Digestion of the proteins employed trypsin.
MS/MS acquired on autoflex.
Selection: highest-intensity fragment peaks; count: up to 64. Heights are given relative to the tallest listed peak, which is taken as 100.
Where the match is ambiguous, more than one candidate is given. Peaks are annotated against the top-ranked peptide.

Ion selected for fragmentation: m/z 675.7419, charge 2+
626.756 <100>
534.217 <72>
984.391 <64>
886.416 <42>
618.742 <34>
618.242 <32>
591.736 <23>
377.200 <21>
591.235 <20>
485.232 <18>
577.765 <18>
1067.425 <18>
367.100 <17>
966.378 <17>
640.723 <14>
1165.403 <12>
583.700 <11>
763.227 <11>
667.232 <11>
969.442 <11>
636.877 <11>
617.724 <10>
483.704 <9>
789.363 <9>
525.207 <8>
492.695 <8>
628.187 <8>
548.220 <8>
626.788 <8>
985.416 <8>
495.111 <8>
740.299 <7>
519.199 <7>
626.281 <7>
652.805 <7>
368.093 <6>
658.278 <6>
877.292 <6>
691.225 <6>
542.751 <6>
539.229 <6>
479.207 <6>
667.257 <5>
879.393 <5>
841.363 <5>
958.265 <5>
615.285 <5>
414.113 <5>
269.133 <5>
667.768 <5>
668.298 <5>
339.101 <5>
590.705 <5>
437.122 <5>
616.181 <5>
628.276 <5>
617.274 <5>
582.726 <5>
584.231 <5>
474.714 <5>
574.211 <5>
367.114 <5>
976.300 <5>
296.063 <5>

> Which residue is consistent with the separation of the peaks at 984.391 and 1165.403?
The two peaks differ by 181.012; this matches threonine (T) with phosphorylation, residue mass 181.014.

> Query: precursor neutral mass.
Taking the proton mass 1.00728 off the m/z and then multiplying by 2 gives 1349.469 Da.

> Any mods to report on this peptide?
Yes, this peptide has phosphorylation on T3 and phosphorylation on S6.

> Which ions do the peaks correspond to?
y3 377.200; y8 984.391; y8++ 492.695; y9 1165.403; b3 367.100; y7-H3PO4 789.363; y8-H3PO4 886.416; y8-H2O 966.378; y9-H3PO4 1067.425; y9-H3PO4++ 534.217; y10-H3PO4++ 591.235; b7-H3PO4 763.227; a3 339.101; precursor-H3PO4++ 626.756; precursor-NH3++ 667.232; internal-NT(+79.97) 296.063; internal-PDS(+79.97)D 495.111; y10-H3PO4++ isotope 591.736

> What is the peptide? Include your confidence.
#1 ANT(+79.97)PDS(+79.97)DITEK 98%

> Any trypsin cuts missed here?
Zero missed sites.

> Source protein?
SWI/SNF-related matrix-associated actin-dependent regulator of chromatin subfamily A containing DEAD/H box 1 (SMARCAD1, Q9H4L7), residues 52 to 62.

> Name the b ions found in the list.
b3.

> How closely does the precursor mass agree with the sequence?
-7.2 ppm, based on a calculated m/z of 675.7467.